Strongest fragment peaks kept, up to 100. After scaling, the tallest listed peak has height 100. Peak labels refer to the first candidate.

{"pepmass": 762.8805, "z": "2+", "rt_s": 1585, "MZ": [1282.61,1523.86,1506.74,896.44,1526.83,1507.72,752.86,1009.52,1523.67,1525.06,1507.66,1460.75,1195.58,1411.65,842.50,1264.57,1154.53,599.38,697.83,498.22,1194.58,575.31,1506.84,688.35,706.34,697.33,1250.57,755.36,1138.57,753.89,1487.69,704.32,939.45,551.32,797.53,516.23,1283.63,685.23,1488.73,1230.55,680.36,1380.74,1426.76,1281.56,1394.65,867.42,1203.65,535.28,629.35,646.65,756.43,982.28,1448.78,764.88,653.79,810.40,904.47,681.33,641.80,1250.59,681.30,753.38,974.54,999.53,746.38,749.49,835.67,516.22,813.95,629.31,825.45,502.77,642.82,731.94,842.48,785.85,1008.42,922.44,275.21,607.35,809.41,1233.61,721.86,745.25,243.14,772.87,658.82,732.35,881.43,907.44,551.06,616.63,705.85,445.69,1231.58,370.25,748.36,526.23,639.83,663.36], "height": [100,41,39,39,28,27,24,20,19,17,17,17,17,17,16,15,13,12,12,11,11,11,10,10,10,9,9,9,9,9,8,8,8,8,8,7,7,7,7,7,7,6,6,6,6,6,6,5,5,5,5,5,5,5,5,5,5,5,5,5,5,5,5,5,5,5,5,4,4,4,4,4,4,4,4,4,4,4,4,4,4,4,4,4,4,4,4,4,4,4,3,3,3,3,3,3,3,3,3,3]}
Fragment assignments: 275.21 = y2, 551.32 = y4, 680.36 = y5, 809.41 = y6, 896.44 = y7, 1009.52 = y8, 1138.57 = y9, 1195.58 = y10, 1282.61 = y11, 1411.65 = y12, 706.34 = y12²⁺, 243.14 = b2, 516.23 = b5, 629.31 = b6, 1394.65 = y12-NH3, 697.33 = y12-H2O²⁺, 697.83 = y12-NH3²⁺, 498.22 = b5-H2O, 681.30 = b12-NH3²⁺
Candidate: IQ(+0.98)SGEISEEEFKK - 99%
Calculated monoisotopic mass: 1523.7355 Da
Precursor error: +7.2 ppm
Matched intensity: 31%
Backbone bonds with an ion: 10 of 12
Measured neutral mass: 1523.746 Da

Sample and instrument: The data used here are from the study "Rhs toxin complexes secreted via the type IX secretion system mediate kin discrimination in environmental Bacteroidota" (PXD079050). Taxon: Chryseobacterium nematophagum. Overnight culture supernatants were filtered and proteins precipitated with TCA, then digested with trypsin by FASP. Peptides were run by nanoLC on a C18 Aurora column coupled to a timsTOF HT in DDA-PASEF mode. Sample details: material: culture supernatant (secreted proteins); time: overnight culture; extract: TCA precipitation. Enzymatic digestion was performed using trypsin. Tandem mass spectra were obtained on timsTOF HT.